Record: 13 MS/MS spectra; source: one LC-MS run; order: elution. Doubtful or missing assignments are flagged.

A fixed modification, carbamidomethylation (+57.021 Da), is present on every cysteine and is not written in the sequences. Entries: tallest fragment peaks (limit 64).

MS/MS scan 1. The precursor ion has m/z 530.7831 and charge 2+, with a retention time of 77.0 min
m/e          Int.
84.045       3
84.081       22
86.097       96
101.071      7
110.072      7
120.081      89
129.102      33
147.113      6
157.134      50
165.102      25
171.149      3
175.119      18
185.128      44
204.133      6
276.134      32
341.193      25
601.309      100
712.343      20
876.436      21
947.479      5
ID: LAFQPYHGK
Est. probability: 0.99
Modifications: none | Error: +1.4 ppm | Matched intensity: 92% | Protein: Mannosyltransferase (PP_1780, Q88LZ6)
Interpreted peaks:
147.113,y1
204.133,y2
341.193,y3
601.309,y5
876.436,y7
947.479,y8
185.128,b2
129.102,y1-H2O
712.343,y6-NH3
157.134,a2
276.134,FQ internal
84.045,immonium Q-NH3
84.081,immonium K-NH3
86.097,immonium L/I
101.071,immonium Q
110.072,immonium H
120.081,immonium F

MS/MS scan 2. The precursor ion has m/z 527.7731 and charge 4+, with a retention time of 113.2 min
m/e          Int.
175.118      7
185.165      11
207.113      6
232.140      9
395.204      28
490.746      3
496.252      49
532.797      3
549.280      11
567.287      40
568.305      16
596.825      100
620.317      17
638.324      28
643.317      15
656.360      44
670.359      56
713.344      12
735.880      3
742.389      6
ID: LVLTRHEQSAGFMAATYGR
Est. probability: 0.99
Modifications: none | Error: +0.0 ppm | Matched intensity: 78% | Protein: Acetolactate synthase (PP_1157, Q877U6)
Interpreted peaks:
175.118,y1
232.140,y2
395.204,y3
496.252,y4
567.287,y5
638.324,y6
532.797,b9++
596.825,b11++
670.359,b12++
735.880,b13++
549.280,y5-H2O
620.317,y6-H2O
185.165,a2

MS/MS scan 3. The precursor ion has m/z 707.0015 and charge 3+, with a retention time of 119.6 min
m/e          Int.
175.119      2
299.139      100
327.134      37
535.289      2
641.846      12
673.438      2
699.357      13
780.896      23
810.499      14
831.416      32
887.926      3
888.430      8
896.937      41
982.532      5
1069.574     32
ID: YYMTYDNVSGDHSGLKLR
Est. probability: 0.85
Next best: YYMTYDNVSGDHSGIKLR, probability 0.10
Modifications: none | Error: -0.6 ppm | Matched intensity: 100% | Protein: Outer membrane protein H1 (oprH, Q88NM2)
Interpreted peaks for the first candidate:
175.119,y1
673.438,y6
810.499,y7
982.532,y9
1069.574,y10
535.289,y10++
641.846,y12++
699.357,y13++
780.896,y14++
831.416,y15++
896.937,y16++
327.134,b2
887.926,y16-H2O++
888.430,y16-NH3++
299.139,a2

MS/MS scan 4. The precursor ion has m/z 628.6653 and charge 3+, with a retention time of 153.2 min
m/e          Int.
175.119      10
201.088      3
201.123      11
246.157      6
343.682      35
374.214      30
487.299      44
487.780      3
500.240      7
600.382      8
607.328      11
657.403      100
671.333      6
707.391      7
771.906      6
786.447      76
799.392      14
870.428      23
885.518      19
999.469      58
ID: AGAEGKVDAAEVEGLIQAR
Est. probability: 0.99
Modifications: none | Error: -0.4 ppm | Matched intensity: 84% | Protein: Cysteine--tRNA ligase (cysS, Q88IU4)
Interpreted peaks:
175.119,y1
246.157,y2
374.214,y3
487.299,y4
600.382,y5
657.403,y6
786.447,y7
885.518,y8
799.392,b9
870.428,b10
999.469,b11
500.240,b11++
201.088,AE internal

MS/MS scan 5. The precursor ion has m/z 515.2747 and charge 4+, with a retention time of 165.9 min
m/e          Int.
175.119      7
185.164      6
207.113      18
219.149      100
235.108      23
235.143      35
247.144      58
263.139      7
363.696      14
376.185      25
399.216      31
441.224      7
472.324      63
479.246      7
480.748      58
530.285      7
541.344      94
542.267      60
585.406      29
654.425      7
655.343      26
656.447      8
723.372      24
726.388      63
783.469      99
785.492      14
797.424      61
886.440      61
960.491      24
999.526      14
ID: GVLHTTGGYLVYAALTHER
Est. probability: 0.99
Modifications: none | Error: +0.1 ppm | Matched intensity: 49% | Protein: Acetyl-coenzyme A synthetase 1 (acsA1, Q88EH6)
Interpreted peaks:
175.119,y1
441.224,y3
542.267,y4
726.388,y6
363.696,y6++
797.424,y7
399.216,y7++
960.491,y8
480.748,y8++
530.285,y9++
723.372,b8
886.440,b9
999.526,b10
207.113,YA-CO internal
235.108,YA internal
235.143,VY-CO internal
263.139,VY internal
Likely co-fragmented peptide: FVELPLVGR [z=2] - b2 247.144, b3 376.185, y5 541.344, y6 654.425, y7 783.469

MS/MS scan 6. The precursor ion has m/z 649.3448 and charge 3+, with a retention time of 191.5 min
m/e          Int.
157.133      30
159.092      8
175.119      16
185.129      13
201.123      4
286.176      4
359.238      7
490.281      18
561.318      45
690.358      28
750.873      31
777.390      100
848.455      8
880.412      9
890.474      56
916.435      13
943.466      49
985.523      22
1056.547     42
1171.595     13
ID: KVLDVGCGGGILSEAMALR
Est. probability: 0.90
Modifications: only the fixed ones | Error: +0.0 ppm | Matched intensity: 79% | Protein: Ubiquinone biosynthesis O-methyltransferase (ubiG, Q88M10)
Interpreted peaks:
175.119,y1
359.238,y3
490.281,y4
561.318,y5
690.358,y6
777.390,y7
890.474,y8
943.466,b10
1056.547,b11
157.133,AL-CO internal
185.129,AL internal
201.123,LS internal

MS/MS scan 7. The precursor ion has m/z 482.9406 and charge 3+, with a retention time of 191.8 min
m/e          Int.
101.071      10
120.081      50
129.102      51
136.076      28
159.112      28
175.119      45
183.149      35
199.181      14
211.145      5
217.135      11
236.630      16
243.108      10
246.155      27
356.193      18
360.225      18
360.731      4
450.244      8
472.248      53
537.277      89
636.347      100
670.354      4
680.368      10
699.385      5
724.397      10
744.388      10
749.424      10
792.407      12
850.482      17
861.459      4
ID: LGGQLQTLVSQFR
Est. probability: 0.99
Modifications: none | Error: +0.6 ppm | Matched intensity: 52% | Protein: Methyl-accepting chemotaxis protein McpS (mcpS, Q88E10)
Interpreted peaks:
175.119,y1
450.244,y3
537.277,y4
636.347,y5
749.424,y6
850.482,y7
356.193,b4
680.368,b7-H2O
243.108,GGQ internal
101.071,immonium Q
120.081,immonium F

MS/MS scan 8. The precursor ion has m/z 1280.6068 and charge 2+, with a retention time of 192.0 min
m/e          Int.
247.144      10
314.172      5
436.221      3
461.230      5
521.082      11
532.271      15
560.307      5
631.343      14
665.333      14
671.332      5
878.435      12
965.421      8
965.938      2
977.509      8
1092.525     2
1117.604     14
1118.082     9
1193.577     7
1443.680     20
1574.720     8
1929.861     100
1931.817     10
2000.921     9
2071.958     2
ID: VFLEAAPEEMYSTDVNVSAAAMSK
Est. probability: 0.99
Modifications: none | Error: +4.6 ppm | Matched intensity: 76% | Protein: Lipid A biosynthesis lauroyl acyltransferase (PP_0063, Q88RR6)
Interpreted peaks:
436.221,y4
665.333,y7
878.435,y9
977.509,y10
1092.525,y11
1193.577,y12
1443.680,y14
1574.720,y15
1929.861,y18
965.421,y18++
2000.921,y19
2071.958,y20
247.144,b2
560.307,b5
631.343,b6
314.172,LEA internal

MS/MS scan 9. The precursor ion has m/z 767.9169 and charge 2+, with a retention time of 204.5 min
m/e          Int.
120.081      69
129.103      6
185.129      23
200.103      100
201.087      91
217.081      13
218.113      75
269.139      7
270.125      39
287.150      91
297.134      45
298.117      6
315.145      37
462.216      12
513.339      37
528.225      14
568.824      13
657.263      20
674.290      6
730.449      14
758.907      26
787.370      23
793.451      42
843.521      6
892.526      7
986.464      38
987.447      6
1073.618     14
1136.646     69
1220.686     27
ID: QWFTEIKITGIQA
Est. probability: 0.90
Modifications: none | Error: +0.1 ppm | Matched intensity: 66% | Protein: Large ribosomal subunit protein bL21 (rplU, Q88Q10)
Interpreted peaks:
218.113,y2
730.449,y7
843.521,y8
1073.618,y10
1220.686,y11
315.145,b2
462.216,b3
200.103,y2-H2O
201.087,y2-NH3
297.134,b2-H2O
298.117,b2-NH3
674.290,b5-H2O
787.370,b6-H2O
287.150,a2
758.907,parent-H2O++
120.081,immonium F

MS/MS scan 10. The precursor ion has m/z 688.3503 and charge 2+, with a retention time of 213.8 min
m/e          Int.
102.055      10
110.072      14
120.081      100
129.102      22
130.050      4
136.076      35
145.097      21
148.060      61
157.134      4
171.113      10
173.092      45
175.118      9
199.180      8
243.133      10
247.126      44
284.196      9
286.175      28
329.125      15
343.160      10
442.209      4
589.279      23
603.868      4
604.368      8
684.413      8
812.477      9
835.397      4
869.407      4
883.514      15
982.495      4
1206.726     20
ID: GLLEQPACLFVE
Est. probability: 0.99
Modifications: only the fixed ones | Error: +0.5 ppm | Matched intensity: 54%
Interpreted peaks:
148.060,y1
247.126,y2
835.397,y7
171.113,b2
284.196,b3
869.407,b8
982.495,b9
130.050,y1-H2O
243.133,LE internal
329.125,PAC internal
442.209,PACL internal
589.279,PACLF internal
102.055,immonium E
120.081,immonium F

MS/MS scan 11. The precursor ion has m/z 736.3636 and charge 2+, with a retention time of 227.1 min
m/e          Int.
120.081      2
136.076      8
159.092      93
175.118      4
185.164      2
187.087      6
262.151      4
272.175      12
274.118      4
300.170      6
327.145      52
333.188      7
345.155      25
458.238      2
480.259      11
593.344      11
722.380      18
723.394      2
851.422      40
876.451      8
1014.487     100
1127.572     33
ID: ASWLYEELFASR
Est. probability: 0.99
Modifications: none | Error: -1.1 ppm | Matched intensity: 96% | Protein: Electron transfer flavoprotein-ubiquinone oxidoreductase (PP_4203, Q88F95)
Interpreted peaks:
175.118,y1
262.151,y2
333.188,y3
480.259,y4
593.344,y5
722.380,y6
851.422,y7
1014.487,y8
1127.572,y9
345.155,b3
458.238,b4
327.145,b3-H2O
272.175,WL-CO internal
274.118,SW internal
300.170,WL internal
120.081,immonium F
136.076,immonium Y
159.092,immonium W

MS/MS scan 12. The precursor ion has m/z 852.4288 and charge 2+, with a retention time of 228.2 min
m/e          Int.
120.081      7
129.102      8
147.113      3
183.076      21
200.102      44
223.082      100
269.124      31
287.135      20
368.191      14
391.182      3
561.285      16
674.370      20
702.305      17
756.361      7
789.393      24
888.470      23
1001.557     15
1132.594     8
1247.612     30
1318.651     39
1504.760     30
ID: AQSVADMLVDLGIDEK
Est. probability: 0.99
Modifications: none | Error: -1.0 ppm | Matched intensity: 73% | Protein: OmpA family protein (PP_4198, Q88FA0)
Interpreted peaks:
147.113,y1
391.182,y3
561.285,y5
674.370,y6
789.393,y7
888.470,y8
1001.557,y9
1132.594,y10
1247.612,y11
1318.651,y12
1504.760,y14
200.102,b2
287.135,b3
129.102,y1-H2O
183.076,b2-NH3
269.124,b3-H2O
368.191,b4-H2O

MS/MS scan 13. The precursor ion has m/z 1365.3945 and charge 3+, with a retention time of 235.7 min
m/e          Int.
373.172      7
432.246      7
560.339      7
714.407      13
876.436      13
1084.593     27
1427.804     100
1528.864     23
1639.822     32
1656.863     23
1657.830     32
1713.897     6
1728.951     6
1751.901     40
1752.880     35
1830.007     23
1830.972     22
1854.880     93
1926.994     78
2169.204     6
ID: GTVLNLALGFSHPVDYELPAGITAETPSQTDILIKGIDK
Est. probability: 0.60
Next best: something else, probability 0.40
Interpreted peaks:
432.246,y4
560.339,y5
1427.804,y13
714.407,y13++
1528.864,y14
1728.951,y16
1830.007,y17
1084.593,y21++
1656.863,y31++
1926.994,b18

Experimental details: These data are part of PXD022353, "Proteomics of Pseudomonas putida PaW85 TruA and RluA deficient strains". The sample under study is from Pseudomonas putida KT2440. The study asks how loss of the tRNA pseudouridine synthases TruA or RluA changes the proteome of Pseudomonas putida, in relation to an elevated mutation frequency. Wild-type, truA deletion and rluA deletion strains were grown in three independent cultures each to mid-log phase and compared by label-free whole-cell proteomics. Experimental condition: strain: PaW85 (KT2440 isogenic); material: whole cells; genotype: truA deletion; medium: M9 glucose + casamino acids; time: mid-log phase. Digestion was done with trypsin. Acquisition instrument: LTQ Orbitrap XL.